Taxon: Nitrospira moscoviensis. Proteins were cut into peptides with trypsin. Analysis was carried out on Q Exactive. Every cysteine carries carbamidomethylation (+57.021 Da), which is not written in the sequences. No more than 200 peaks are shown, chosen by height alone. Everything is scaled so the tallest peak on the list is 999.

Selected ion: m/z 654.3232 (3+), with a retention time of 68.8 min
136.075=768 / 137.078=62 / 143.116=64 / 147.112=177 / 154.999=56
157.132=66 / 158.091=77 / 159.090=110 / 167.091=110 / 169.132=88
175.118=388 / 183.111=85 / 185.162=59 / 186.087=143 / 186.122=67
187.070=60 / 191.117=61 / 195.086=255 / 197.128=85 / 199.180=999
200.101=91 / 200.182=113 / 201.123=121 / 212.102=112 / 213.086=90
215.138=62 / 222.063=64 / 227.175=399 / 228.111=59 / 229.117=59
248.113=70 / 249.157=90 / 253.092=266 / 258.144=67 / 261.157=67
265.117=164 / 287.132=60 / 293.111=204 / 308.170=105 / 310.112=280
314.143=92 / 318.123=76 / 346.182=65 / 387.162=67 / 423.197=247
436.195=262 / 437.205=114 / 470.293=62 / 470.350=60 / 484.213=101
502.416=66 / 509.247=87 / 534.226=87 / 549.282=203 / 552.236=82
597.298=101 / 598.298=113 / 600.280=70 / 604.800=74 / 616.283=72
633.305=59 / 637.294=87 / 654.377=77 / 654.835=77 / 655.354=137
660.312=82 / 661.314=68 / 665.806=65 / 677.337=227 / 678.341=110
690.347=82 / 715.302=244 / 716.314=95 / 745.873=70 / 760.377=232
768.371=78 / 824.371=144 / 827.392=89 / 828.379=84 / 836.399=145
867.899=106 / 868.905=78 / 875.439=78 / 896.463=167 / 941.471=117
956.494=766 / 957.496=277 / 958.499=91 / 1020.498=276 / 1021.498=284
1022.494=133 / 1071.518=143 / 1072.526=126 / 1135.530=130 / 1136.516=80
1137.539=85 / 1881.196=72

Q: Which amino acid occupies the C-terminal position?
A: Arginine (R).

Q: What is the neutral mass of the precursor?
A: 1959.948 Da; that is (m/z − 1.00728) times 3.

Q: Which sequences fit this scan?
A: LLYELGHDPVM[+15.9949]QLTCR (0.99)

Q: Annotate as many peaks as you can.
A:
175.118  y(1) +R
436.195  y(3) +TC
549.282  y(4) +L
677.337  y(5) +Q
824.371  y(6) +M[+15.9949]
1020.498  y(8) +PV
1135.530  y(9) +D
867.899  y(14)(2+)
227.175  b(2) +LL
941.471  b(8)
158.091  y(1)-NH3
318.123  y(2)-NH3
660.312  y(5)-NH3
760.377  y(6)-CH4SO
956.494  y(8)-CH4SO
1071.518  y(9)-CH4SO
199.180  a(2)
308.170  int(LGH)
310.112  int(GHD)
423.197  int(LGHD)
136.075  Imm-Y
137.078  Imm-Y M+1
200.182  a(2) M+1
661.314  y(5)-NH3 M+1
678.341  y(5) M+1
957.496  y(8)-CH4SO M+1
958.499  y(8)-CH4SO M+2
1021.498  y(8) M+1
1022.494  y(8) M+2
1072.526  y(9)-CH4SO M+1